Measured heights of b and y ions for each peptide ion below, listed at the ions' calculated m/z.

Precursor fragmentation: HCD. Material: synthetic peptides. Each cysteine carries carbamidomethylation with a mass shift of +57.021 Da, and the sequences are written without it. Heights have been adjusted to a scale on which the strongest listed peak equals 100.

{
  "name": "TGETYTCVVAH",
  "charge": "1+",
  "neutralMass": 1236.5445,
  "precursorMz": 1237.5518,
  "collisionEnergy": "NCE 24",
  "data": [[156.077, 4, "y1"], [227.114, 5, "y2"], [326.182, 19, "y3"], [425.251, 16, "y4"], [552.230, 9, "b5"], [585.281, 24, "y5"], [653.278, 10, "b6"], [686.329, 22, "y6"], [813.308, 17, "b7"], [849.392, 9, "y7"], [912.377, 57, "b8"], [950.440, 16, "y8"], [1011.445, 100, "b9"], [1082.482, 92, "b10"]]
}

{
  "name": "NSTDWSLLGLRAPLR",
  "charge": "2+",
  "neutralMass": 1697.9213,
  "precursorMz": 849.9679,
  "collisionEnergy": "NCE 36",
  "data": [[175.119, 36, "y1"], [202.082, 12, "b2"], [288.203, 1, "y2"], [303.130, 1, "b3"], [385.256, 10, "y3"], [391.753, 3, "y7^2+"], [418.157, 11, "b4"], [448.295, 2, "y8^2+"], [456.293, 14, "y4"], [504.837, 4, "y9^2+"], [548.353, 5, "y10^2+"], [604.236, 2, "b5"], [612.394, 1, "y5"], [641.393, 100, "y11^2+"], [691.268, 2, "b6"], [698.907, 4, "y12^2+"], [749.430, 3, "y13^2+"], [782.500, 5, "y7"], [792.946, 4, "y14^2+"], [895.584, 3, "y8"], [1008.668, 2, "y9"], [1095.700, 5, "y10"], [1243.643, 4, "b11"], [1281.779, 1, "y11"], [1396.806, 1, "y12"], [1524.817, 3, "b14"]]
}

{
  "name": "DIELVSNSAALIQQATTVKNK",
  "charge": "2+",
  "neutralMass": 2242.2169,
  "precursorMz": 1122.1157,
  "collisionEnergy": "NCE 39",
  "data": [[147.113, 14, "y1"], [229.118, 61, "b2"], [261.156, 14, "y2"], [358.161, 100, "b3"], [389.251, 16, "y3"], [471.245, 30, "b4"], [488.319, 6, "y4"], [570.313, 10, "b5"], [690.414, 6, "y6"], [761.452, 7, "y7"], [889.510, 5, "y8"], [1017.569, 6, "y9"], [1130.653, 5, "y10"]]
}

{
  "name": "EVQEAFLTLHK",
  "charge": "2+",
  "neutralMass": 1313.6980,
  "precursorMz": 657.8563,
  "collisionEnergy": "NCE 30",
  "data": [[147.113, 17, "y1"], [229.118, 23, "b2"], [284.172, 55, "y2"], [357.177, 24, "b3"], [379.732, 5, "y6^2+"], [397.256, 21, "y3"], [415.250, 7, "y7^2+"], [479.771, 1, "y8^2+"], [486.219, 11, "b4"], [498.303, 58, "y4"], [543.801, 24, "y9^2+"], [557.257, 9, "b5"], [593.335, 6, "y10^2+"], [611.388, 52, "y5"], [704.325, 4, "b6"], [758.456, 82, "y6"], [829.493, 100, "y7"], [958.536, 96, "y8"], [1086.594, 50, "y9"], [1168.600, 2, "b10"]]
}